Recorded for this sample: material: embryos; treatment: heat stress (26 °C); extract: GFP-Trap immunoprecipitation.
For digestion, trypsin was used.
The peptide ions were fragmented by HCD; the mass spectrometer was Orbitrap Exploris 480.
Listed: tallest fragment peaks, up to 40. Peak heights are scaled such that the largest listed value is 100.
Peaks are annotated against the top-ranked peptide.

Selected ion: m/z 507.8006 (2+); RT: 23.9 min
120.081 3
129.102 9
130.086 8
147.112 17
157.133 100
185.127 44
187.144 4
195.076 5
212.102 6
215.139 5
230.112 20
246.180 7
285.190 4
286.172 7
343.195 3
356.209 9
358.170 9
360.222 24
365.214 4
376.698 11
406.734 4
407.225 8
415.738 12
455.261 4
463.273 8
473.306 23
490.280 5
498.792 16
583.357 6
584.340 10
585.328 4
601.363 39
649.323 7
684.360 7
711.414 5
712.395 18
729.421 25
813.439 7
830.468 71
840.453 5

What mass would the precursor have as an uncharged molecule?
The m/z less the proton mass (1.00728), all multiplied by 2, is 1013.587 Da.

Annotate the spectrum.
  147.112 y1 +K
  246.180 y2 +V
  360.222 y3 +N
  473.306 y4 +I
  601.363 y5 +Q
  729.421 y6 +Q
  365.214 y6++
  830.468 y7 +T
  415.738 y7++
  185.127 b2 +AL
  286.172 b3 +T
  129.102 y1-H2O
  130.086 y1-NH3
  343.195 y3-NH3
  584.340 y5-NH3
  712.395 y6-NH3
  813.439 y7-NH3
  406.734 y7-H2O++
  407.225 y7-NH3++
  463.273 y8-H2O++
  157.133 a2
  498.792 precursor-H2O++
  187.144 int(LT-CO)
  212.102 int(TQ-H2O)
  215.139 int(LT)
  230.112 int(TQ)
  358.170 int(TQQ)
  455.261 int(QINV)

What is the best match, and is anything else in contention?
ALTQQINVK
Posterior probability: 99%

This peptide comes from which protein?
Eukaryotic translation initiation factor 3 subunit A (egl-45, P34339), residues 77 to 85.

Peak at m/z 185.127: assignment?
That peak, m/z 185.127, is b2: the first 2 residues (AL), charge 1+.

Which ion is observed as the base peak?
m/z 157.133 is identified as a2, representing the first 2 residues (AL), charge 1+, minus CO.